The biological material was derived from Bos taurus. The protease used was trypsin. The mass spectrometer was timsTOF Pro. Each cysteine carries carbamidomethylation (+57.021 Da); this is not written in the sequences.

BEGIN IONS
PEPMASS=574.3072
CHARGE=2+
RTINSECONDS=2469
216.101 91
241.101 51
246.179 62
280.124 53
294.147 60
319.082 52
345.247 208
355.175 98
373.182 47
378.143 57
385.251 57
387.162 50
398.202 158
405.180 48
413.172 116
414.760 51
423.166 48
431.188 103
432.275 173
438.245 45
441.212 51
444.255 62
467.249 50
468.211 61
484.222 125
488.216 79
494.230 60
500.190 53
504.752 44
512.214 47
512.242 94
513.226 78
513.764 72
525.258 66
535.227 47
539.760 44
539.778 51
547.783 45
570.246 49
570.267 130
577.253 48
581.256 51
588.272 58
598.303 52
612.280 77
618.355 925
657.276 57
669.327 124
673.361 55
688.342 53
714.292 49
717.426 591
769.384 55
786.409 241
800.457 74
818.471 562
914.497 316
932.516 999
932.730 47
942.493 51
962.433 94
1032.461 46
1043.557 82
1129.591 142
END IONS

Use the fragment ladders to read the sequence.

Precursor: m/z 574.3072; charge: 2+; neutral mass: 1146.600 Da.

Reading the y ions from the C-terminus, with water plus a proton (19.018) as the start:
y2 246.179: +227.161 = a gap that fits K + V (order open)
y3 345.247: +99.068 = V
y4 432.275: +87.028 = S
y5 618.355: +186.080 = W
y6 717.426: +99.071 = V
y7 818.471: +101.045 = T
y8 932.516: +114.045 = N
Last y -> MH+ (whole peptide): 215.09 = a gap that fits N + T, or Q + S (order open)

In the b series, reading runs from the N-terminus and begins at a proton (1.007):
b2 216.101: +215.094 = a gap that fits N + T, or Q + S (order open)
b4 431.188: +215.087 = a gap that fits N + T, or Q + S (order open)

Putting the steps together: <gap 215.094>NTVWSV<gap 227.161>. This is not a full sequence.

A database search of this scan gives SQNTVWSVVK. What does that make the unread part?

- SQ: calculated 215.091, observed 215.094
- VK: calculated 227.163, observed 227.161
Its calculated mass is 1146.603 Da, and the precursor gives 1146.600.

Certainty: 99%
Annotated peaks: 216.101 [b2], 246.179 [y2], 345.247 [y3], 355.175 [internal VWS-H2O], 373.182 [internal VWS], 413.172 [b4-H2O], 431.188 [b4], 432.275 [y4], 512.242 [b5-H2O], 513.226 [b5-NH3], 618.355 [y5], 717.426 [y6], 800.457 [y7-H2O], 818.471 [y7], 914.497 [y8-H2O], 932.516 [y8], 1043.557 [y9-NH3]